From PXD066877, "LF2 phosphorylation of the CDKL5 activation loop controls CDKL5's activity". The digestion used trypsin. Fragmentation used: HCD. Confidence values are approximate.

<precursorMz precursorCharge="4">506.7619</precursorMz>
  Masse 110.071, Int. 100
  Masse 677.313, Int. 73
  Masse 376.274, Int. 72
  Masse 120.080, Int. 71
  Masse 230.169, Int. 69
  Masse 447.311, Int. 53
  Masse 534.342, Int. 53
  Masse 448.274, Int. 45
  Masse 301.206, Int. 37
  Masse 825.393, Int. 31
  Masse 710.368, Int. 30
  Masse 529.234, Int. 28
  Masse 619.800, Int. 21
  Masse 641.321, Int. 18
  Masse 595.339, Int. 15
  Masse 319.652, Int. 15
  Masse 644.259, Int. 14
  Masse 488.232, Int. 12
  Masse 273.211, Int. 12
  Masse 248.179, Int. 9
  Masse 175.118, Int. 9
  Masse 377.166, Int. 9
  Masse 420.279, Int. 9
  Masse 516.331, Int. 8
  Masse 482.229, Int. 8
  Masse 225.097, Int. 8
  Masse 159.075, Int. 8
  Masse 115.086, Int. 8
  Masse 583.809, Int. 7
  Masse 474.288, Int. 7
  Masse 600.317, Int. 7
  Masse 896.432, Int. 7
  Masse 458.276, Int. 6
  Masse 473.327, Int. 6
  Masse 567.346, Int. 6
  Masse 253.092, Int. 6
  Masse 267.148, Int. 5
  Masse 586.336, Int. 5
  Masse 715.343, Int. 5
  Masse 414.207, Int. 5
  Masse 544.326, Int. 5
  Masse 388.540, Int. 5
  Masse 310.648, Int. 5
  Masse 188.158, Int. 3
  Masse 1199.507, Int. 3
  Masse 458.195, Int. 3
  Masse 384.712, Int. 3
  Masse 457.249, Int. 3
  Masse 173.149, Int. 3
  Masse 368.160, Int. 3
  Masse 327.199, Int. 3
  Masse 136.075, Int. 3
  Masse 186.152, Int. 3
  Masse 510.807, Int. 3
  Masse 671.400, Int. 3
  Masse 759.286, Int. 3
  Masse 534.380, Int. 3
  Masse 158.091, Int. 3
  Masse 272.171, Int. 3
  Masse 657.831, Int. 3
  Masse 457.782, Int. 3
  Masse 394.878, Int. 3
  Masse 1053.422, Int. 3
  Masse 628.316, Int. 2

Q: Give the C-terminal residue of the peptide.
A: K = lysine.

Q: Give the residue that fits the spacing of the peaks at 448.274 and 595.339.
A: Gap 147.065: phenylalanine (F), residue mass 147.068.

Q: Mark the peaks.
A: 110.071 is Imm-H; 120.080 is Imm-F; 159.075 is internal SA; 225.097 is internal HS; 230.169 is whole tag; 253.092 is internal DH; 273.211 is a1; 301.206 is b1; 327.199 is y4-H2O 2+; 376.274 is y1; 384.712 is y5-H2O 2+; 414.207 is internal DAAR; 420.279 is a2; 447.311 is y2; 448.274 is b2; 458.195 is internal ARDD; 516.331 is y3-H2O; 534.342 is y3; 567.346 is a3; 595.339 is b3; 600.317 is y9 2+; 619.800 is b9 2+; 657.831 is y10 2+; 671.400 is y4; 677.313 is b10 2+; 710.368 is b4; 715.343 is y11 2+; 825.393 is b5; 896.432 is b6

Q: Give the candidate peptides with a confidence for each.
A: [+229.1629]-AFFDDAARDDHSAK[+229.1629] (near certain, 99%)